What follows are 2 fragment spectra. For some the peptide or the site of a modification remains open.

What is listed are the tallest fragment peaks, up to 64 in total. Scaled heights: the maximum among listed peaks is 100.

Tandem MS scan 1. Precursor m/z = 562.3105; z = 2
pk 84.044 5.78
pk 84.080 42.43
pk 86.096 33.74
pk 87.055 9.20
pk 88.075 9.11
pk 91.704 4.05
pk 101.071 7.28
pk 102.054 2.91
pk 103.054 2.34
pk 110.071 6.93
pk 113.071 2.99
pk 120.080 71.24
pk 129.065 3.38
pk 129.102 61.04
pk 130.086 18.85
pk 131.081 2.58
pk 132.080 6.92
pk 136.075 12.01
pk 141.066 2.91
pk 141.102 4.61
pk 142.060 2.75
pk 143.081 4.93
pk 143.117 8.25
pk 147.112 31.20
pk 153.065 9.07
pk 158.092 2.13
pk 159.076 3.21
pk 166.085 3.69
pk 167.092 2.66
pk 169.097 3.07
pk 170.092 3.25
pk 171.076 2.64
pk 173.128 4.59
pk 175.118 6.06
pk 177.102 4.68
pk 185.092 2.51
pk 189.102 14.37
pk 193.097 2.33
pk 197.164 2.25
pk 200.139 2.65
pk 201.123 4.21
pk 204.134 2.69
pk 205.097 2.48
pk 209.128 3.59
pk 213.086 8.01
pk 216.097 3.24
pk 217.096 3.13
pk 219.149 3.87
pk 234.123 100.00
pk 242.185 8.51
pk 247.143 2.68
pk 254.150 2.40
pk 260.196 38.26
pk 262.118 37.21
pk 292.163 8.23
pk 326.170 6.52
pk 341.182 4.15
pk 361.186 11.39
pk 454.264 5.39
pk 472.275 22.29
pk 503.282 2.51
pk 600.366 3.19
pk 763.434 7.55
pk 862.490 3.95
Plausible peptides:
* (+57.02)-GFVYKPDLK [70%]
Fragment assignments: 84.080 [K-NH3 immonium] | 86.096 [L/I immonium] | 87.055 [a1] | 120.080 [F immonium] | 129.102 [y1-H2O] | 130.086 [y1-NH3] | 136.075 [Y immonium] | 147.112 [y1] | 185.092 [internal-PD-CO] | 213.086 [internal-PD] | 219.149 [internal-FV-CO] | 234.123 [a2] | 242.185 [y2-H2O] | 247.143 [internal-FV] | 260.196 [y2] | 262.118 [b2] | 292.163 [internal-YK] | 326.170 [internal-PDL] | 341.182 [internal-KPD] | 361.186 [b3] | 454.264 [y4-H2O] | 472.275 [y4] | 600.366 [y5] | 763.434 [y6]

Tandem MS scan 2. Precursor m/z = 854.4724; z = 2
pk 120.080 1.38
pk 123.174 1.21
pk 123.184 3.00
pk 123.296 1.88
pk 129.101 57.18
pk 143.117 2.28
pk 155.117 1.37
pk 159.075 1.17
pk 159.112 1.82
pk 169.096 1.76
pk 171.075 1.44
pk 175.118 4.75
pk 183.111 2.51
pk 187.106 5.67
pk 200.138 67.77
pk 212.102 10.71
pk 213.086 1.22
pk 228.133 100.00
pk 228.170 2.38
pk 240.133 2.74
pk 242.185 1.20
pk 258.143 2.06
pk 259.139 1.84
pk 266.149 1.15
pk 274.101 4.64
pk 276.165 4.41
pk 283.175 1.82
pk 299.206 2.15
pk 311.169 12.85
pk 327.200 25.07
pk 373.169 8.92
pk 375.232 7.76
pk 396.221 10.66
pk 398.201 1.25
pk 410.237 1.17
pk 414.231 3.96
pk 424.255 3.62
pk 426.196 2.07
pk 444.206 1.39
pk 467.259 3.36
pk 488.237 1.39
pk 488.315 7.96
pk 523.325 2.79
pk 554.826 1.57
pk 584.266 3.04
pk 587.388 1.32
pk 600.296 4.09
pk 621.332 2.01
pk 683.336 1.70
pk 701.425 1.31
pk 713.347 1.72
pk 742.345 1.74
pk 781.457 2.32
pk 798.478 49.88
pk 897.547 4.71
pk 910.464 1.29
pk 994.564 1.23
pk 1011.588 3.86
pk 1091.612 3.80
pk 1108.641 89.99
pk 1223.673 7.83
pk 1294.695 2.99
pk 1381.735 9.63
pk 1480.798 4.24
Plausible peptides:
* (+57.02)-VAVSADPNVPNVIVTR [70%]
Fragment assignments: 129.101 [a1] | 159.075 [internal-SA] | 159.112 [internal-VS-CO] | 169.096 [internal-VS-H2O] | 175.118 [y1] | 187.106 [internal-VS] | 200.138 [a2] | 212.102 [internal-PN] | 213.086 [internal-DP] | 228.133 [b2] | 240.133 [internal-AVS-H2O] | 258.143 [internal-AVS] | 259.139 [y2-NH3] | 274.101 [internal-SAD] | 276.165 [y2] | 299.206 [a3] | 311.169 [internal-PNV] | 327.200 [b3] | 373.169 [internal-VSAD] | 375.232 [y3] | 396.221 [b4-H2O] | 410.237 [internal-VPNV] | 414.231 [b4] | 424.255 [internal-PNVI] | 426.196 [internal-DPNV] | 467.259 [b5-H2O] | 488.315 [y4] | 554.826 [y10 2+] | 587.388 [y5] | 600.296 [b6] | 621.332 [internal-PNVPNV] | 701.425 [y6] | 781.457 [y7-NH3] | 798.478 [y7] | 897.547 [y8] | 910.464 [b9] | 994.564 [y9-NH3] | 1011.588 [y9] | 1091.612 [y10-NH3] | 1108.641 [y10] | 1223.673 [y11] | 1294.695 [y12] | 1381.735 [y13] | 1480.798 [y14]

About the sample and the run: The protease here was trypsin. Fragmentation was carried out by HCD.